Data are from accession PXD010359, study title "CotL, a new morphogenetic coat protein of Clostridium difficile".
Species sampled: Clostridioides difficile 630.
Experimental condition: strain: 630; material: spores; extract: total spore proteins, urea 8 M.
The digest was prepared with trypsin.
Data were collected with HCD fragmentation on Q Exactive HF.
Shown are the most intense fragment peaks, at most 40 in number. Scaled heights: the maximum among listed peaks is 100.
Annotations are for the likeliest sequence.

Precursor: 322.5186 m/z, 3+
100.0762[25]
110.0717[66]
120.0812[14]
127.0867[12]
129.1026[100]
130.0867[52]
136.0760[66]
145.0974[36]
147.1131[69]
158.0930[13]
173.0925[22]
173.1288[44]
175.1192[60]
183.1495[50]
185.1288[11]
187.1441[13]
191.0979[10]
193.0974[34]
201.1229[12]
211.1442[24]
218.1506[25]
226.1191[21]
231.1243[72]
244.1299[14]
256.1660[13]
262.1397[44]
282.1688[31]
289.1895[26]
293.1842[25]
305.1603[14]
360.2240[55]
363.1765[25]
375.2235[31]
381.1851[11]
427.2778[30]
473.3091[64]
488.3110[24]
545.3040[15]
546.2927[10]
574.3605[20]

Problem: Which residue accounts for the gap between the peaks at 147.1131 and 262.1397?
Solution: Delta = 115.0266; match: aspartate (D) (residue mass 115.0269).

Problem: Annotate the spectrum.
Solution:
y1 +K	147.1131
y2 +D	262.1397
y3 +I	375.2235
y4 +I	488.3110
y5^2 +P	293.1842
b2 +DK	244.1299
b3 +H	381.1851
b3^2	191.0979
y1-H2O	129.1026
y1-NH3	130.0867
b2-H2O	226.1191
b3-H2O	363.1765
imm(H)	110.0717

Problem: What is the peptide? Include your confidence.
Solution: DKHPIIDK, probability 0.99